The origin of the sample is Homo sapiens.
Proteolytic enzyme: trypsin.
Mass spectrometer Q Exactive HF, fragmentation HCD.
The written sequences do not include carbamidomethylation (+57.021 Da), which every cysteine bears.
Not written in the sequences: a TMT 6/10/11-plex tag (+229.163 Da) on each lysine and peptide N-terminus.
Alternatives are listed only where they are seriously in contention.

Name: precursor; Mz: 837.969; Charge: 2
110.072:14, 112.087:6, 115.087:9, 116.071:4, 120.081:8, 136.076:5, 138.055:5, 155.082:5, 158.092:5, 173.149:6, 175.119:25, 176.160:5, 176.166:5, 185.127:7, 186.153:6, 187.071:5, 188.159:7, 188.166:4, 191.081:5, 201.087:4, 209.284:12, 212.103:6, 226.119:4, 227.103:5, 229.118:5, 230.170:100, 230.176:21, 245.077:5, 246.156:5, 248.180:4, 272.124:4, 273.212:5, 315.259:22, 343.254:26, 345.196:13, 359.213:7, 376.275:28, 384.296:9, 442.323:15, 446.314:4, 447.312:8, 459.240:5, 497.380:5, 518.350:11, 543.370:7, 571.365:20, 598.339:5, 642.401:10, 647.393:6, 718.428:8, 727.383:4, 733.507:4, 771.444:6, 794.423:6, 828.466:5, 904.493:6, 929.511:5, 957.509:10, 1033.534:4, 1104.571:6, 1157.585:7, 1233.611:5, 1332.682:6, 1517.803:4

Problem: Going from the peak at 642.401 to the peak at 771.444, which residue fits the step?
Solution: A residue mass of 129.043, that of glutamate (E), matches the observed gap of 129.043.

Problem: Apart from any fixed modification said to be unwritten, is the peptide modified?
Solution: Yes, namely deamidation on Q3.

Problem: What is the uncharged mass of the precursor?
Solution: First m/z − 1.00728, then × 2: 1673.923 Da.

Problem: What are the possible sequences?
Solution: IVQ[+0.9840]AEGEAEAAK (high, 99%)

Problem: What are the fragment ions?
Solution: 230.170 whole tag, 376.275 y1, 343.254 b1, 315.259 a1, 571.365 b3, 442.323 b2, 518.350 y3, 642.401 b4, 957.509 b7, 718.428 y5, 447.312 y2, 1157.585 b9, 543.370 a3, 771.444 b5, 1332.682 y11, 904.493 y7, 647.393 y4, 1104.571 y9, 929.511 a7, 828.466 b6, 1233.611 y10, 1033.534 y8, 272.124 int AEA

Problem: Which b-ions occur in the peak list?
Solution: b1, b2, b3, b4, b5, b6, b7 and b9.

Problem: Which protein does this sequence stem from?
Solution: Prohibitin-2 (PHB2, Q99623), residues 225 to 236.

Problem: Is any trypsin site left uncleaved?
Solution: No missed cleavages.